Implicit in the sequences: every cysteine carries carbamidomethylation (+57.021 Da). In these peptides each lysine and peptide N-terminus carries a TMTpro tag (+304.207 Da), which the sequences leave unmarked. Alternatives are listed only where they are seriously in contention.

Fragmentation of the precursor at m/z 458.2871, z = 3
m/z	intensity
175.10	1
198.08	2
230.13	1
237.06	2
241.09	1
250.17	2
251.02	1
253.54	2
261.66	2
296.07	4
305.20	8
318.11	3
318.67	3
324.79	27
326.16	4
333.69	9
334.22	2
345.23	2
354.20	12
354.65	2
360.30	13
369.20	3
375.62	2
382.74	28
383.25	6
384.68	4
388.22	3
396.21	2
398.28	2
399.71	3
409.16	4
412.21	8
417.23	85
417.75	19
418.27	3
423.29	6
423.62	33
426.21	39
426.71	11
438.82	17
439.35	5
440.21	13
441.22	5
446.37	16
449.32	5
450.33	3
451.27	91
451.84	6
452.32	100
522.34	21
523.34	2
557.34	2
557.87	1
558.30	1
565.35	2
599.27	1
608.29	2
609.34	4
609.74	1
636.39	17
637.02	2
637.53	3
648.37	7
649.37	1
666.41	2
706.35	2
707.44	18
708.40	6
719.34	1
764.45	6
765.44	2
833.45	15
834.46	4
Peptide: LFAAGSAK - 99%
Calculated monoisotopic mass: 1371.8371 Da; Precursor mass error: +1.7 ppm; Intensity explained: 70%; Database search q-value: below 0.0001; From protein: Arginine deiminase (arcA, A0A291QI64); Position in protein: 248-255
Annotation: 451.27: y1; 522.34: y2; 261.66: y2++; 609.34: y3; 305.20: y3++; 666.41: y4; 333.69: y4++; 369.20: y5++; 565.35: b2; 636.39: b3; 707.44: b4; 354.20: b4++; 764.45: b5; 382.74: b5++; 426.21: b6++; 648.37: y4-H2O; 324.79: y4-H2O++; 360.30: y5-H2O++; 833.45: b6-H2O; 417.23: b6-H2O++; 452.32: p-H2O+++; 523.34: y2 M+1; 649.37: y4-H2O M+1; 708.40: b4 M+1; 765.44: b5 M+1; 834.46: b6-H2O M+1

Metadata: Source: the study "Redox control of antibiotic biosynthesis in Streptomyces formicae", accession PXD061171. Taxonomy: Streptomyces formicae. Sample details: material: whole-cell biomass; medium: SFM agar; time: 5 days growth. enzyme=trypsin. Instrument and fragmentation method: Orbitrap Eclipse, CID. Fragment m/z values are accurate only to about 0.5.